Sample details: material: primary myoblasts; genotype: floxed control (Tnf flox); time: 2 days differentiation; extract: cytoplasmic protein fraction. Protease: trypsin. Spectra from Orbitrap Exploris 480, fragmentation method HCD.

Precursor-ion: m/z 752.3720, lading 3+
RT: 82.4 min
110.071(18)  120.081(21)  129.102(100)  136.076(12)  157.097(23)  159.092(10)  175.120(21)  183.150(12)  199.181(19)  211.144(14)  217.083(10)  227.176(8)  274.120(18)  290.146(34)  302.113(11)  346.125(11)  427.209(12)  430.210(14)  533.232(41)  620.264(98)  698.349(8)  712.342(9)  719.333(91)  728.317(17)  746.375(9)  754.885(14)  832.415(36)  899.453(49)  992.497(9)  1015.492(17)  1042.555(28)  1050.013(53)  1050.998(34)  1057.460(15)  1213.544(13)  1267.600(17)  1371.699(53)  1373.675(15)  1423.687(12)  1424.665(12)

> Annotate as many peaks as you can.
110.07 H immonium, 120.08 F immonium, 129.10 a2, 157.10 b2, 159.09 W immonium, 175.12 y1, 183.15 int(PL-CO), 199.18 int(LI-CO), 211.14 int(PL), 227.18 int(LI), 274.12 int(N[Deamidated]W-CO), 290.15 y2, 302.11 int(N[Deamidated]W), 427.21 int(AAFH), 533.23 y5, 620.26 y6, 712.34 b13++, 719.33 y7, 746.38 prec-H2O+++, 754.89 y14++, 832.42 y8, 899.45 y17++, 992.50 y18++, 1042.56 y10, 1050.01 y19++, 1213.54 b11, 1371.70 y13, 1423.69 b13

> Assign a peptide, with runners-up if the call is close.
- GVN[Deamidated]WAAFHPTMPLIVSGADDR (99%)

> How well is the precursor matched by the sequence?
Expected m/z 752.3686; deviation +4.5 ppm.